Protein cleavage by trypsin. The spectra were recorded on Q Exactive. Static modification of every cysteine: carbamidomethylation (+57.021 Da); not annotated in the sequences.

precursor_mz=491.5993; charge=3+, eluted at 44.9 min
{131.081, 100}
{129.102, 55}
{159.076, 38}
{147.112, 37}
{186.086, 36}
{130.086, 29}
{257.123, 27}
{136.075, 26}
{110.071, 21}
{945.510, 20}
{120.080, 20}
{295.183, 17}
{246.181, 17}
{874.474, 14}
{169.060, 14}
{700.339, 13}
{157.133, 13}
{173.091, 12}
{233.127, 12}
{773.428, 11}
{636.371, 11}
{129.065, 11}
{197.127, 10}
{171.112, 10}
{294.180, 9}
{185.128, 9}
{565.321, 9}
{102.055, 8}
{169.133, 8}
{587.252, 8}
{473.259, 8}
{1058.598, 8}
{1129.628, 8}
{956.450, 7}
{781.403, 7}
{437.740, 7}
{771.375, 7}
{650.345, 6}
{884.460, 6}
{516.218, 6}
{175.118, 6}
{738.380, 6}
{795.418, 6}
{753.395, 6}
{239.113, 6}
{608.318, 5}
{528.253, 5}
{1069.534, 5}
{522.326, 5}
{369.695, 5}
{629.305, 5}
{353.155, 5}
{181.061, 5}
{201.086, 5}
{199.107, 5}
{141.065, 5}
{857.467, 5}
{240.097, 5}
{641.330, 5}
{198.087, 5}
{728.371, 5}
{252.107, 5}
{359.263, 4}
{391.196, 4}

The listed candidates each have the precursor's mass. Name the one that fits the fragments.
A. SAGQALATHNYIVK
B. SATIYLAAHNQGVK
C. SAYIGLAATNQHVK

Answer: A (SAGQALATHNYIVK).

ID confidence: near certain, 99%
Fragment assignments: a2+ at 131.081, y1-H2O+ at 129.102, b2+ at 159.076, y1+ at 147.112, internal-GQ at 186.086, y1-NH3+ at 130.086, internal-AGQ at 257.123, imm Y at 136.075, imm H at 110.071, y8+ at 945.510, y2+ at 246.181, y7+ at 874.474, internal-AL-CO at 157.133, internal-AT at 173.091, y6+ at 773.428, y5+ at 636.371, internal-AG at 129.065, internal-AL at 185.128, y10++ at 565.321, y8++ at 473.259, y9+ at 1058.598, y10+ at 1129.628, y7++ at 437.740, internal-THNY at 516.218, internal-TH at 239.113, internal-HNYI at 528.253, y4+ at 522.326, internal-THN at 353.155, b2-H2O+ at 141.065, b3-H2O+ at 198.087, internal-HN at 252.107, y3+ at 359.263, internal-NYI at 391.196